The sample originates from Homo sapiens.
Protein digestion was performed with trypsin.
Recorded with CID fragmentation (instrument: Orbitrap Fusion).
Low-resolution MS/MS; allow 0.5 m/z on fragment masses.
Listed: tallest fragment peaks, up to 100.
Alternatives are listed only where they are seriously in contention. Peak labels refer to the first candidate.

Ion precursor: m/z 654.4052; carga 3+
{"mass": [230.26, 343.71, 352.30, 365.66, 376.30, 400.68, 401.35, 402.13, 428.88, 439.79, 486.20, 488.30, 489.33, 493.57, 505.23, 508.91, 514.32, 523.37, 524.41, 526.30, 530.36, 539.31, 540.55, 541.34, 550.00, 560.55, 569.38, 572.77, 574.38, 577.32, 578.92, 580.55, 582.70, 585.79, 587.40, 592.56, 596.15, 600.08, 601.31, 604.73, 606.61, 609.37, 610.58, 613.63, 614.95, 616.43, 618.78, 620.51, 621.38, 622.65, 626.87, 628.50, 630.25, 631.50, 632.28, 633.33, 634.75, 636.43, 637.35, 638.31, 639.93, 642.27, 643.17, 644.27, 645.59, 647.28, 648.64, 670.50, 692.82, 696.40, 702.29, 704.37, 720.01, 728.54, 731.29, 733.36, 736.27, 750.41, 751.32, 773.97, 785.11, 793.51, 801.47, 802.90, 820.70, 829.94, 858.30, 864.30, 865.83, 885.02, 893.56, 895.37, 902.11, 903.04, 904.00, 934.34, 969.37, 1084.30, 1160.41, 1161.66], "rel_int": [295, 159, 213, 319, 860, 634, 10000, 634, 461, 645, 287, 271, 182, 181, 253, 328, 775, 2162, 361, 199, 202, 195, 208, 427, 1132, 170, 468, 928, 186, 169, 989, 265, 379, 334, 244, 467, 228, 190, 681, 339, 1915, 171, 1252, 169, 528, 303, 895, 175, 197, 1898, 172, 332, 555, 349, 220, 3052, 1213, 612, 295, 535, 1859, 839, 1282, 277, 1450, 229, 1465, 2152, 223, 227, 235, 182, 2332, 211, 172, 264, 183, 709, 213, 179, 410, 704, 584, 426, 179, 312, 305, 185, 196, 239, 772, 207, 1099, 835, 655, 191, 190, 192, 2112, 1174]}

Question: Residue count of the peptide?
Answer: 11 residues long.

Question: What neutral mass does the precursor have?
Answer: It is 1960.194 Da, since (m/z − 1.00728) × 3 gives that value.

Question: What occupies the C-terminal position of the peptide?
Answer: Residue: lysine (K).

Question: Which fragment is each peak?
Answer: 376.30 [y1], 401.35 [b3++], 514.32 [b5++], 523.37 [y2], 524.41 [y2 isotope], 550.00 [b6++], 587.40 [b1], 606.61 [b7++], 622.65 [y3], 648.64 [parent-H2O+++], 670.50 [b8++], 720.01 [b9++], 750.41 [y4], 751.32 [y4 isotope], 793.51 [b10++], 801.47 [b3]

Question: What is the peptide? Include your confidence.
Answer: (tmt)-K(tmt)VDPEALQVFK(tmt)
Certainty: 99%

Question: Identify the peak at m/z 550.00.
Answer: The signal at m/z 550.00 is annotated b6++: the first 6 residues (KVDPEA), charge 2+.